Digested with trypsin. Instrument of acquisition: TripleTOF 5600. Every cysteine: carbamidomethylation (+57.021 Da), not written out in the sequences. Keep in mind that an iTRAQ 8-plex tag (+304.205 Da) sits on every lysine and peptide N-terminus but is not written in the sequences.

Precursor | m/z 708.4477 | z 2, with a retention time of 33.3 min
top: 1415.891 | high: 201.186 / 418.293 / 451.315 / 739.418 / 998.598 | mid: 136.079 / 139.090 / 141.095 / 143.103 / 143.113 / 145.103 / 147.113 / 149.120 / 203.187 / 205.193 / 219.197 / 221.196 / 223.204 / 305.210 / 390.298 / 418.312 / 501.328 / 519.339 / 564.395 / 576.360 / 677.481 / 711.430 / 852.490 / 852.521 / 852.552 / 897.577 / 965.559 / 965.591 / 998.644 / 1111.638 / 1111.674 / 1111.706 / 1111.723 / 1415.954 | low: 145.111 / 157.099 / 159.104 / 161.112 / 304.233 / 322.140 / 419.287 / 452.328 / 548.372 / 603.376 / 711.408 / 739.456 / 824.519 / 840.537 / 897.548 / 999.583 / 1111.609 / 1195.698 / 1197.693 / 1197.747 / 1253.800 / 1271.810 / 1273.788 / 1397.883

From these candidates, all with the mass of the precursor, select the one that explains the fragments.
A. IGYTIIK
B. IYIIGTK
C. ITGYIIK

The answer is C, ITGYIIK. Matched b and y ions: 7 for A, 3 for B and 10 for C.

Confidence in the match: 99%
Peaks accounted for:
305.210,cleaved tag
390.298,a1
418.293,b1
451.315,y1
501.328,b2-H2O
519.339,b2
548.372,a3
564.395,y2
576.360,b3
677.481,y3
711.430,a4
739.418,b4
840.537,y4
897.577,y5
965.591,b6
998.598,y6
1415.891,precursor